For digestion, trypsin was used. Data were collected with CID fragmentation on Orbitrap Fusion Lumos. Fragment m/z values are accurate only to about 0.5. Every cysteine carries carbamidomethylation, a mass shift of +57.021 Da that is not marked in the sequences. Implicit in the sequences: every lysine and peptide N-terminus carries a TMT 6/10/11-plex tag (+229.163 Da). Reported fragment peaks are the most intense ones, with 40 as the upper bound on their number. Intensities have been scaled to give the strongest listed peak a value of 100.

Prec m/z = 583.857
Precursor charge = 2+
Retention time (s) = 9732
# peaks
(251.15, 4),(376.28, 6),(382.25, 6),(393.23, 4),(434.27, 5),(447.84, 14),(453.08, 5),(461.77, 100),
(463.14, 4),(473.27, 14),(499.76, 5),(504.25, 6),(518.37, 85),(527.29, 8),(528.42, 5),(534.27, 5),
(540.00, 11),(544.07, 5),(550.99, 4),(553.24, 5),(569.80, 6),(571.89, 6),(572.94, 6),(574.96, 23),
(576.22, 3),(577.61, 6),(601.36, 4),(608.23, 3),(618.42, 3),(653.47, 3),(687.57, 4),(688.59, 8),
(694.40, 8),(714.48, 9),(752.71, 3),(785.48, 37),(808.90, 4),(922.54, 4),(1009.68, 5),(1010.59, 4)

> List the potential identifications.
GNISIAHLL (very strong, 99%)

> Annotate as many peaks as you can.
461.77 -> b_7(2+); 518.37 -> b_8(2+); 785.48 -> b_6; 574.96 -> precursor-H2O(2+); 714.48 -> b_5; 382.25 -> y_3; 922.54 -> b_7; 601.36 -> b_4; 653.47 -> y_6

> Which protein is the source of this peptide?
Protein FAM98A (Fam98a, Q5FWT1), residues 261 to 269.

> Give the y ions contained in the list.
y3 and y6.

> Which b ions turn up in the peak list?
b4, b5, b6, b7 and b8.

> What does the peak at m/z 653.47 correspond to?
m/z 653.47 represents y_6, namely the last 6 residues (SIAHLL), charge 1+.